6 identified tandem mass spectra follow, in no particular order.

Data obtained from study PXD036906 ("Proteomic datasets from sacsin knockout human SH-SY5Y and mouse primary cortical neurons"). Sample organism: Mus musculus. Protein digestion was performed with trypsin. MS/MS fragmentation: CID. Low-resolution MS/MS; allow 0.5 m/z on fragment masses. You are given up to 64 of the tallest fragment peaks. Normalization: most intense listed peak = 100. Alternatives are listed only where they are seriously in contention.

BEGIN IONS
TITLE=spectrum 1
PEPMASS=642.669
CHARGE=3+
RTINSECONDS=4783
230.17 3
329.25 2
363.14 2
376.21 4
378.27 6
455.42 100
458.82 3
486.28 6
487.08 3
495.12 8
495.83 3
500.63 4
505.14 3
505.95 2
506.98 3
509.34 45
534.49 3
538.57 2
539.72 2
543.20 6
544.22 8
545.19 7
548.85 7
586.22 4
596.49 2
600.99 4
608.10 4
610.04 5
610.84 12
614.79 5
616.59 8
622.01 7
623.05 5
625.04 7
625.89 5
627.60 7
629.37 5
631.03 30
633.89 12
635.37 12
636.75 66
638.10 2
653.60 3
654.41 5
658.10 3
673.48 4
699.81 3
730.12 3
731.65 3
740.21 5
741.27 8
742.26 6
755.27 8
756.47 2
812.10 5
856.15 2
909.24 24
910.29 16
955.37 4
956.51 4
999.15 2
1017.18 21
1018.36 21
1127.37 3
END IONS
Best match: (tmt)-AQEWDGTPGPPVVTSR, 0.90
Observed mass: 1924.985 Da
Order not shown by the fragments: A1-T7, P8-G9, P11-R16
Fragment matches: y9(2+) 455.42, b7(2+) 509.34, y5-H2O 543.20, p-H2O(3+) 636.75, y6 658.10, y7 755.27, y9 909.24, y9 isotope 910.29, b7 1017.18

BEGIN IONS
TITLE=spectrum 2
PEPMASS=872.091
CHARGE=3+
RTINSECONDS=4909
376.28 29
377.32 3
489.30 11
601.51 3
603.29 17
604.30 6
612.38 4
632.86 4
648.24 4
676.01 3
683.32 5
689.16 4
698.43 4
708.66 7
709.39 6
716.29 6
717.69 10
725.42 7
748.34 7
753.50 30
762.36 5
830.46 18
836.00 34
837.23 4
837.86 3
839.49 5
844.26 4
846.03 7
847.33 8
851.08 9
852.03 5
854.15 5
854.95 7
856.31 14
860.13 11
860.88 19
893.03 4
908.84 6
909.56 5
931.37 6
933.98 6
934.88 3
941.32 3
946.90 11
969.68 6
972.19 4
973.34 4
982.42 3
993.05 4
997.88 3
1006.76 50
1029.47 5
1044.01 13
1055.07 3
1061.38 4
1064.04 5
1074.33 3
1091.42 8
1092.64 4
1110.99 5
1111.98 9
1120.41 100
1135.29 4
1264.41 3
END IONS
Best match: (tmt)-EYGMDFYETSAC(cam)TNLNIK(tmt), 0.99
Observed mass: 2613.251 Da
Order not shown by the fragments: E1-E8, S10-A11
Fragment matches: y1 376.28, y1 isotope 377.32, y2 489.30, y3 603.29, y3 isotope 604.30, y10(2+) 676.01, b9(2+) 683.32, y4-H2O 698.43, y4 716.29, b10-H2O(2+) 717.69, b11-H2O(2+) 753.50, b11(2+) 762.36, y5 830.46, y6 931.37, b15(2+) 1006.76, y7 1091.42, b17(2+) 1120.41, b8 1264.41

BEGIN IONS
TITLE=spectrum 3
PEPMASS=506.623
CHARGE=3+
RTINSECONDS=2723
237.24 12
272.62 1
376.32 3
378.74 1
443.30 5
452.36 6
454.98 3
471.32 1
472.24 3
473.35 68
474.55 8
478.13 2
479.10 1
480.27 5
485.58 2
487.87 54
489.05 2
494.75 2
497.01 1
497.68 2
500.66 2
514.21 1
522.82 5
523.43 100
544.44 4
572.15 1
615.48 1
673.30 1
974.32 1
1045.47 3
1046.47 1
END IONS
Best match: (tmt)-DQVTTEAAPK(tmt), 0.99
Observed mass: 1516.847 Da
Order not shown by the fragments: D1-E6
Fragment matches: y2(2+) or b2(2+) 237.24, y1 376.32, b6-H2O(2+) 443.30, b6(2+) 452.36, y2 473.35, b7(2+) 487.87, p-H2O(3+) 500.66, y8(2+) or b8(2+) 523.43

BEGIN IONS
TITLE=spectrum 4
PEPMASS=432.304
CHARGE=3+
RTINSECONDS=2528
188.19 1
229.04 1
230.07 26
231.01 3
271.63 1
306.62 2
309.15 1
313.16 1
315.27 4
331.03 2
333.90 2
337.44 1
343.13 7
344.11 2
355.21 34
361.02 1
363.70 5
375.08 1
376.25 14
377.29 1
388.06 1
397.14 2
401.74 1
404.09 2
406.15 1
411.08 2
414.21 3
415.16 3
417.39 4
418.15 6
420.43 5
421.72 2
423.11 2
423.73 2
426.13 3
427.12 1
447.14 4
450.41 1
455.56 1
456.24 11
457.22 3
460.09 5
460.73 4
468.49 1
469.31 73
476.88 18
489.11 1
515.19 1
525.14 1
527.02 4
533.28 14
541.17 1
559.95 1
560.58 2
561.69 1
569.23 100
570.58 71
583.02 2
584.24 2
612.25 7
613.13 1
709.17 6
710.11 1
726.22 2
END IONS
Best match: (tmt)-IIIPPRK(tmt), 0.98
Observed mass: 1293.890 Da
Order not shown by the fragments: P4-R6
Fragment matches: b1 343.13, y4(2+) 363.70, y1 376.25, y1 isotope 377.29, y5(2+) 420.43, b2 456.24, b2 isotope 457.22, y6(2+) 476.88, b3 569.23

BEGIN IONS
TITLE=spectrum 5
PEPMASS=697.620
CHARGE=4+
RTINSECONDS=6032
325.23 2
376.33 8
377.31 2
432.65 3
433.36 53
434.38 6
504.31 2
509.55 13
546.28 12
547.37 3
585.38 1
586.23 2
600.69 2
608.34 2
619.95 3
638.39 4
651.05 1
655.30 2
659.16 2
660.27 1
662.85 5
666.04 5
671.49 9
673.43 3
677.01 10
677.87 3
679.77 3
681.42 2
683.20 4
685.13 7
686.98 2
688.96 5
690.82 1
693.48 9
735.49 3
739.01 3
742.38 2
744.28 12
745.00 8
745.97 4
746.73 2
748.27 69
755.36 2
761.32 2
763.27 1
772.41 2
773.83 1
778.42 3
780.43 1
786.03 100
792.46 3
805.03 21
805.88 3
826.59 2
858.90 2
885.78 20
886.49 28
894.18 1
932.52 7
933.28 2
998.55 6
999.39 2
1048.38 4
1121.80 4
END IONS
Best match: (tmt)-IEGC(cam)HIC(cam)TSVTPGEPQVFLGK(tmt), 0.99
Observed mass: 2786.451 Da
Order not shown by the fragments: I1-T11, P12-E14, P15-Q16
Fragment matches: y1 376.33, y1 isotope 377.31, y2 433.36, y2 isotope 434.38, y7(2+) 509.55, y3 546.28, y3 isotope 547.37, b4-H2O 671.49, y4 693.48, b11(2+) 744.28, y5 792.46, b14(2+) 885.78, b16(2+) 998.55

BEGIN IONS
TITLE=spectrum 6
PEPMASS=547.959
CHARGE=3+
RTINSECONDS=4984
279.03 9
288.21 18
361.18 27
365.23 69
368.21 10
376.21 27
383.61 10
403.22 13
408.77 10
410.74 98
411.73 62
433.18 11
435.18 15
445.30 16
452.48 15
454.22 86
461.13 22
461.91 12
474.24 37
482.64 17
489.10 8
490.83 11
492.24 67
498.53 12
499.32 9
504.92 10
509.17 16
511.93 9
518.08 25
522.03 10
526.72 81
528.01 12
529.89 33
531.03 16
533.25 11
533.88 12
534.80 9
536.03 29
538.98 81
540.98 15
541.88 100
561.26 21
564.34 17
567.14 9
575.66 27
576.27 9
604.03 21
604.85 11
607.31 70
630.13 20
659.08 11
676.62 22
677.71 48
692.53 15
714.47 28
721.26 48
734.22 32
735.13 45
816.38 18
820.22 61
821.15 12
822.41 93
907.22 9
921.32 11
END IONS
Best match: (tmt)-FLAC(cam)VSQDGFLR, 0.99
Observed mass: 1640.855 Da
Order not shown by the fragments: F1-A3
Fragment matches: y2 288.21, y6(2+) 368.21, y3 435.18, b6(2+) 454.22, y8(2+) 461.13, y4-H2O 474.24, y4 492.24, a3 533.25, b3 561.26, b8(2+) 575.66, y5 607.31, b10(2+) 677.71, b4 721.26, b11(2+) 734.22, y6 735.13, b5 820.22, b5 isotope 821.15, y7 822.41, y8 921.32